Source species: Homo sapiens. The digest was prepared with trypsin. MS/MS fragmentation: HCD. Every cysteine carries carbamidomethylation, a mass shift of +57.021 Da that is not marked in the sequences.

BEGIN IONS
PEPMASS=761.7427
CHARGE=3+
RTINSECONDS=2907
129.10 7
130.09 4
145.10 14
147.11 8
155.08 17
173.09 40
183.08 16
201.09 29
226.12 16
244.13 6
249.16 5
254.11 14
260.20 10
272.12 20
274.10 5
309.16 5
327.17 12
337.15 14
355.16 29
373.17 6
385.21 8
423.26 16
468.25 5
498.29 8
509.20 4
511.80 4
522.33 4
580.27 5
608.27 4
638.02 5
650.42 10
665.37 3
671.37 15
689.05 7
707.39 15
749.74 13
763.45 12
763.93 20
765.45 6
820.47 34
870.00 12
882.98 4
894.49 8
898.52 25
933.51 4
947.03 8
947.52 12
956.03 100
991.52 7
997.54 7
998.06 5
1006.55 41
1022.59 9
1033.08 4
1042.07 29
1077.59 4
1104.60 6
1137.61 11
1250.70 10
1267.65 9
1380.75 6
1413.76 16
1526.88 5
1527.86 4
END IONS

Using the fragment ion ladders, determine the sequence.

Precursor m/z 761.7427 at 3+ works out to 2282.206 Da neutral mass.

Start at 19.018 (water plus a proton) and follow the y series from the C-terminus:
y1 147.11: +128.09 = K
y2 260.20: +113.09 = L/I
y3 423.26: +163.06 = Y
y4 522.33: +99.07 = V
y5 650.42: +128.09 = K
y6 765.45: +115.03 = D
y7 894.49: +129.04 = E
y8 1022.59: +128.10 = K
y9 1137.61: +115.02 = D
y10 1250.70: +113.09 = L/I
y11 1413.76: +163.06 = Y
MH+ - last y ion: 869.45 = residues not identified by this step

b series, read from the N-terminus, beginning at a proton (1.007):
b2 201.09: +200.08 = a gap that may be A + E (this step gives no order)
b3 272.12: +71.03 = A
b4 373.17: +101.05 = T

Given the precursor mass, the b ion at 373.17 and the y ion at 1413.76 break bonds that are 497.29 apart: residues not identified by this step

Partial sequence: <200.08>AT<497.29>YLDKEDKVYLK. Mass does not tell L from I, so L stands for either.

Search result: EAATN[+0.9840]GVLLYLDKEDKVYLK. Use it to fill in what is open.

200.08: EA, 200.080 by calculation
497.29: N[+0.9840]GVLL, 497.285 by calculation
The whole peptide comes to 2282.205 Da, against 2282.206 measured.

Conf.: 99%
Assignments: y1 +K at 147.11 | y2 +L at 260.20 | y3 +Y at 423.26 | y4 +V at 522.33 | y5 +K at 650.42 | y6 +D at 765.45 | y7 +E at 894.49 | y8 +K at 1022.59 | y8++ at 511.80 | y9 +D at 1137.61 | y10 +L at 1250.70 | y11 +Y at 1413.76 | y11++ at 707.39 | y12++ +L at 763.93 | y13++ +L at 820.47 | y14++ +V at 870.00 | y15++ +G at 898.52 | y16++ +N[+0.9840] at 956.03 | y17++ +T at 1006.55 | y17+++ at 671.37 | y18++ +A at 1042.07 | y19++ +A at 1077.59 | b2 +EA at 201.09 | b3 +A at 272.12 | b4 +T at 373.17 | y1-H2O at 129.10 | y1-NH3 at 130.09 | y16-H2O++ at 947.03 | y16-NH3++ at 947.52 | y17-H2O++ at 997.54 | b2-H2O at 183.08 | b3-H2O at 254.11 | b4-H2O at 355.16 | a2 at 173.09 | a3 at 244.13 | int(TN[+0.9840]G) at 274.10 | int(N[+0.9840]GVL) at 385.21